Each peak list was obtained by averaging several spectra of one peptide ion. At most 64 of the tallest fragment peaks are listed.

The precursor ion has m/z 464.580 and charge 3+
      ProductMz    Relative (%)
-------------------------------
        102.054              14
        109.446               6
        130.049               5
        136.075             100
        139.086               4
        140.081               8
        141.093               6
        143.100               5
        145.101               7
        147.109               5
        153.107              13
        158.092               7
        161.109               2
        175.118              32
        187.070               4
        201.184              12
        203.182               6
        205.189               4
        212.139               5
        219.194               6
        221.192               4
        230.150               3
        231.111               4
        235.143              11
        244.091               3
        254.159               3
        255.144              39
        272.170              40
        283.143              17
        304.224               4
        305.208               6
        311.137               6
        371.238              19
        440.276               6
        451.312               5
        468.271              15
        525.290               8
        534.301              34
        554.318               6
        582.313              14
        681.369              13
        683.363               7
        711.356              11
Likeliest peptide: (+304.21)-YGGEFYVPR (very high, 99%)
Share of listed intensity explained: 77%
Taxon: Arabidopsis thaliana
Order taken from the database: none
Fragment matches: 102.054 (imm E), 136.075 (imm Y), 158.092 (y1-NH3), 175.118 (y1), 187.070 (GE internal), 244.091 (GGE internal), 254.159 (y2-H2O), 255.144 (y2-NH3), 272.170 (y2), 283.143 (FY-CO internal), 305.208 (tag ion), 311.137 (FY internal), 371.238 (y3), 440.276 (a1), 468.271 (b1), 525.290 (b2), 534.301 (y4), 554.318 (a3), 582.313 (b3), 681.369 (y5), 683.363 (a4), 711.356 (b4)

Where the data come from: Sample: Arabidopsis thaliana. These are HCD spectra.